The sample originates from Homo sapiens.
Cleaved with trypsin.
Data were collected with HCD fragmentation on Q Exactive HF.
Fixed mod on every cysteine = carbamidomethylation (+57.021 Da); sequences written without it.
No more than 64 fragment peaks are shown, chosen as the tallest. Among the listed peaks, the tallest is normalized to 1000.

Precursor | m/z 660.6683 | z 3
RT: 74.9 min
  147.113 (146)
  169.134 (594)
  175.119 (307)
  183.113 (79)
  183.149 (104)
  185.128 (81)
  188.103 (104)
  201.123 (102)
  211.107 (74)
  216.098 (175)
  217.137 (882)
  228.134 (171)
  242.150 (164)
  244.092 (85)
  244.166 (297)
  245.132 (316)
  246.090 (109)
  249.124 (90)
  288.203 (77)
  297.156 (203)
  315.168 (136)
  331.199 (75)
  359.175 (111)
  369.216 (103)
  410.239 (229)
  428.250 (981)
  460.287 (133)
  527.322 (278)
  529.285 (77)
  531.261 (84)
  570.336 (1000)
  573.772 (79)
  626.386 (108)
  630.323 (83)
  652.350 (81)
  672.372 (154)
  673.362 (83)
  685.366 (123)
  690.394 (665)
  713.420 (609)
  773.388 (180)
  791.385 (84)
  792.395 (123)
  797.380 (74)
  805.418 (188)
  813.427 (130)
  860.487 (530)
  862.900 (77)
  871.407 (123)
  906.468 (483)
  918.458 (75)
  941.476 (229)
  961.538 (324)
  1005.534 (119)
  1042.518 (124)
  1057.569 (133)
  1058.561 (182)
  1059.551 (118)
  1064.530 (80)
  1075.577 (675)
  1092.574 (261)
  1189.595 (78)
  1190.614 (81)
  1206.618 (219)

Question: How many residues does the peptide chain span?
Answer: 18 residues long.

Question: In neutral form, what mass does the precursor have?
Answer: (m/z − 1.00728) × 3 = 1978.983 Da.

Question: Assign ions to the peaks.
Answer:
ion	m/z
y1 +R	175.119
y5	570.336
y6 +D	685.366
y7 +Q	813.427
y9 +GA	941.476
y10 +T	1042.518
y11 +F	1189.595
y15++	805.418
b2 +LQ	242.150
b7	791.385
b7-H2O	773.388

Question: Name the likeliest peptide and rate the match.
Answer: LQEYGSIFTGAQDPGLQR (99%)

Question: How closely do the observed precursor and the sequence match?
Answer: m/z (calc) = 660.6656; error = +4.1 ppm.

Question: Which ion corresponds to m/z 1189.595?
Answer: m/z 1189.595: y11, the last 11 residues (FTGAQDPGLQR), charge 1+.